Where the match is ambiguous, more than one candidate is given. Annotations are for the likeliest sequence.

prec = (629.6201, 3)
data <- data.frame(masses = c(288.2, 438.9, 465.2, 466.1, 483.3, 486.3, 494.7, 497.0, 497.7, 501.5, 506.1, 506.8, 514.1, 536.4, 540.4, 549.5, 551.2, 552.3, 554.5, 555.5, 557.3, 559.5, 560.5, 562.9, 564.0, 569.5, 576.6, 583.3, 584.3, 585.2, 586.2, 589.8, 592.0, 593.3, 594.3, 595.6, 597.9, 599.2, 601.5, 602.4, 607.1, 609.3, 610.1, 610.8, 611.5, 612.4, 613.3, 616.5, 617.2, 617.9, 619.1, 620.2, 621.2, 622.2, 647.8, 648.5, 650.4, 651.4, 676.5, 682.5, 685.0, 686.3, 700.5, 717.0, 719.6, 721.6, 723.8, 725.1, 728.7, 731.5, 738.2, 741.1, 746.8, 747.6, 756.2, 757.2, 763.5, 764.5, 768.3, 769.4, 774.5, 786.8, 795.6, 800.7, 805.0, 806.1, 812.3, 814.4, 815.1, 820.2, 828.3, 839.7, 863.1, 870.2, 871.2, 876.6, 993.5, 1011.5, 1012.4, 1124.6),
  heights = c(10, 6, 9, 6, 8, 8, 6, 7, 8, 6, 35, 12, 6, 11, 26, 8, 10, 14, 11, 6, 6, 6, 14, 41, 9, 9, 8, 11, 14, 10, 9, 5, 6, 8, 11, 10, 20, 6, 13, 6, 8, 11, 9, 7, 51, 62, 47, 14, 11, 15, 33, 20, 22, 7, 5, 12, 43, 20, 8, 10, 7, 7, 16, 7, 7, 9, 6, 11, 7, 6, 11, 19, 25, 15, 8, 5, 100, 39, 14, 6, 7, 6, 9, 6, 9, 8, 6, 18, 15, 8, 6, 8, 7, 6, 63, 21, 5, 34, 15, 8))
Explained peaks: 763.5: y(6), 871.2: b(15)^2+, 650.4: y(5), 562.9: b(10)^2+, 764.5: y(6) isotope, 506.1: b(9)^2+, 1011.5: b(9), 619.1: b(11)^2+, 621.2: b(6)-H2O, 876.6: y(7), 651.4: y(5) isotope, 741.1: b(13)^2+, 814.4: b(14)^2+, 1012.4: b(9) isotope, 768.3: b(7), 552.3: b(5), 560.5: y(9)^2+, 536.4: y(4), 465.2: b(4), 805.0: y(14)^2+, 676.5: b(12)^2+, 1124.6: b(10), 622.2: b(6)-H2O isotope, 769.4: b(7) isotope
Likeliest peptide: M[+15.9949]MDASSENEILNEFLK [moderate] / MM[+15.9949]DASSENEILNEFLK [very low]
Same sequence; the site is what is uncertain.
Neutral mass: 1885.838 Da

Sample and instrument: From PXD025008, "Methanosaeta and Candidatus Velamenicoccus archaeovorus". Metaproteomics of a methanogenic limonene-degrading enrichment culture containing Methanosaeta and the Omnitrophica (OP3) epibiont Candidatus Velamenicoccus archaeovorus, to study its predatory metabolism. Two replicate cultures were split by differential centrifugation into three cell fractions (10kS cells, 100S aggregates, 100S cells), each separated by SDS-PAGE into 10 gel slices. Recorded for this sample: run type: fraction series; organism: Methanosaeta and Candidatus Velamenicoccus archaeovorus (enrichment culture); material: cells; medium: methanogenic medium with limonene as carbon source; extract: 10 000 S pellet (10kS cells); fraction: gel slice 01. Proteolysis: trypsin. Mass spectrometer: LTQ Orbitrap Velos. Fragmentation method: CID. Fragment masses are of low resolution, good to about 0.5 m/z.